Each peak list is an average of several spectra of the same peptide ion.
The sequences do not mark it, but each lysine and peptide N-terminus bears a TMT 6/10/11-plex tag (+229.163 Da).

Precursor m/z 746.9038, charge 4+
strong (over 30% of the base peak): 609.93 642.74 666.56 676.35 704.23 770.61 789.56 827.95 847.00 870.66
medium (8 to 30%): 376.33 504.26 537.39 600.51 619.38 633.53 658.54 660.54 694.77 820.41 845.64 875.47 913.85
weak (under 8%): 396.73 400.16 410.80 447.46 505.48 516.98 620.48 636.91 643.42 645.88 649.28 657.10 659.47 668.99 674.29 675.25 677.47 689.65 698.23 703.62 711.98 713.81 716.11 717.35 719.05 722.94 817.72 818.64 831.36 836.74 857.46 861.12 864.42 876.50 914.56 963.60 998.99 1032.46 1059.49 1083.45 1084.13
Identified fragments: 870.66 b23(3+), 666.56 b15(3+), 770.61 b19(3+), 827.95 b21(3+), 847.00 b22(3+), 642.74 b14(3+), 676.35 y5, 704.23 b16(3+), 609.93 b13(3+), 504.26 y3, 845.64 b12(2+), 376.33 y1, 820.41 b5, 875.47 y8, 619.38 y4, 537.39 b3, 913.85 b13(2+), 447.46 y2, 677.47 y5 13C, 963.60 b14(2+), 876.50 y8 13C, 620.48 y4 13C, 400.16 b2, 1059.49 y10, 857.46 y8-18, 1032.46 b7, 998.99 b15(2+), 1084.13 b17(2+)
Candidate sequences:
1. VAHPWPDHFYPLHVALGAAGDGAK (prob. 0.99)
Elemental formula: C135[13C]8H208N34[15N]2O34; Monoisotopic mass: 2983.5863 Da; Stretches of unproven order: V1-A2, P4-W5, P6-D7, H8-L12

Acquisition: Species of origin: Zea mays. The peptide ions were fragmented by CID. MS2 resolution: low (0.5 m/z tolerance).